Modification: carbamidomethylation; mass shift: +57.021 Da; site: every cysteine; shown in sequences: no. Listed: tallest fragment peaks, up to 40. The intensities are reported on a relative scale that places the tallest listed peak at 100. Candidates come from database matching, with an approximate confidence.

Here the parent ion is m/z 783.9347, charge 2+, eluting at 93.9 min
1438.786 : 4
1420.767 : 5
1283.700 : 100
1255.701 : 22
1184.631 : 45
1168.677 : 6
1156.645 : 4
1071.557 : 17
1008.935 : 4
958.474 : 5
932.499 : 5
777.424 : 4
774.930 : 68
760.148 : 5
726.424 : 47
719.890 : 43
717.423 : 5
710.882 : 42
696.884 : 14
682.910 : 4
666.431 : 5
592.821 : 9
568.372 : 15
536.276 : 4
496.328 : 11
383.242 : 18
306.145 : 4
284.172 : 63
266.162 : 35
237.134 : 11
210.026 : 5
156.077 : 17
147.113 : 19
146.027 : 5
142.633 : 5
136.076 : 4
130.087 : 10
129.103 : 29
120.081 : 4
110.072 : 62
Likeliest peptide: DSGGDVTRIGLIVHK
Estimated confidence: firm, 99%
Elemental formula: C67H115N21O22
Theoretical neutral mass: 1565.8526 Da
Error: +1.5 ppm
Intensity explained: 84%
Bonds covered: 9 of 14
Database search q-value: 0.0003
Source protein: 4-hydroxy-2-oxoglutarate aldolase, mitochondrial (Hoga1, Q9DCU9)
Protein positions: 191-205
Observed mass: 1565.855 Da
Peak assignments: 110.07 = imm(H) | 129.10 = y1-H2O+ | 130.09 = y1-NH3+ | 147.11 = y1+ | 237.13 = int VH | 266.16 = y2-H2O+ | 284.17 = y2+ | 383.24 = y3+ | 496.33 = y4+ | 536.28 = b11++ | 568.37 = y10++ | 592.82 = b12++ | 666.43 = y6+ | 682.91 = y13++ | 710.88 = b14++ | 717.42 = y14-H2O++ | 726.42 = y14++ | 774.93 = precursor-H2O++ | 958.47 = b10+ | 1071.56 = b11+ | 1156.65 = a12+ | 1184.63 = b12+ | 1255.70 = a13+ | 1283.70 = b13+ | 1420.77 = b14+

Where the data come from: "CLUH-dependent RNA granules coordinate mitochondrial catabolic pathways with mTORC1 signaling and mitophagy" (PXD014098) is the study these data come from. Sample species: Mus musculus. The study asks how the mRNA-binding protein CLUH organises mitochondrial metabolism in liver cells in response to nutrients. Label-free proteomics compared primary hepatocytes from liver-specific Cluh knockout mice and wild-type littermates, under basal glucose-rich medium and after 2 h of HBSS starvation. The protease here was trypsin. Spectra were acquired by HCD fragmentation; the instrument was Q Exactive.